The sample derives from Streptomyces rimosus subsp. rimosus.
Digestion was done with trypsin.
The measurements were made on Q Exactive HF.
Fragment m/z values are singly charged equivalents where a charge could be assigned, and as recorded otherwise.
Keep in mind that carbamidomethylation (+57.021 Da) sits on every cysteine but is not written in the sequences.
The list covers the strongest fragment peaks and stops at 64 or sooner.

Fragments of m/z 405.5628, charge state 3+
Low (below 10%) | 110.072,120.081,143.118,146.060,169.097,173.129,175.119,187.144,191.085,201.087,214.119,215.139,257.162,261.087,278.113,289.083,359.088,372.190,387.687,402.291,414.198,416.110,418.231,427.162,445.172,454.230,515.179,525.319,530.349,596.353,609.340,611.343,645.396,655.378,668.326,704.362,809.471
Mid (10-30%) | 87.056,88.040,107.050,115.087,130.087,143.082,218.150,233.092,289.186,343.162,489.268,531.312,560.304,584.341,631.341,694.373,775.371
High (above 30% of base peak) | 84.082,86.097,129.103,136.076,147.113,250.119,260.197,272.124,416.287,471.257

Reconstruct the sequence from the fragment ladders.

Precursor (3+) at m/z 405.5628: neutral mass 1213.667 Da.

In the y series, reading runs from the C-terminus and begins at water plus a proton (19.018):
y1 147.113: +128.095 = K
y2 218.150: +71.037 = A
y3 289.186: +71.036 = A
y4 418.231: +129.045 = E
y5 489.268: +71.037 = A
y6 560.304: +71.036 = A
y7 631.341: +71.037 = A
Gap between the last y ion and the whole peptide (MH+): 583.33 = a gap of unknown composition

From the N-terminus, the b series, with one proton (1.007) as its origin:
b2 257.162: +256.155 = tentatively K + Q, order unknown
b3 372.190: +115.028 = D
b4 471.257: +99.067 = V
b5 584.341: +113.084 = L/I
b6 655.378: +71.037 = A

So far the sequence reads <256.155>DVLAAAEAAK, with masses in place of the unread parts. Any L could be I.

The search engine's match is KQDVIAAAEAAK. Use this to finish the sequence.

- KQ: calculated 256.154, observed 256.155
Calculated mass 1213.667 Da; observed 1213.667 Da.

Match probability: 99%
Ions assigned: Imm-L/I 86.097, y1 147.113, Imm-K-NH3 84.082, b4 471.257, y1-H2O 129.103, internal-AAE 272.124, y7 631.341, y5 489.268, y6 560.304, internal-QDV 343.162, y1-NH3 130.087, Imm-D 88.040, b5 584.341, y3 289.186, y2 218.150, y4 418.231, b3 372.190, b6 655.378, b2-H2O++ 120.081, b4-NH3 454.230, internal-AAA 214.119, b2 257.162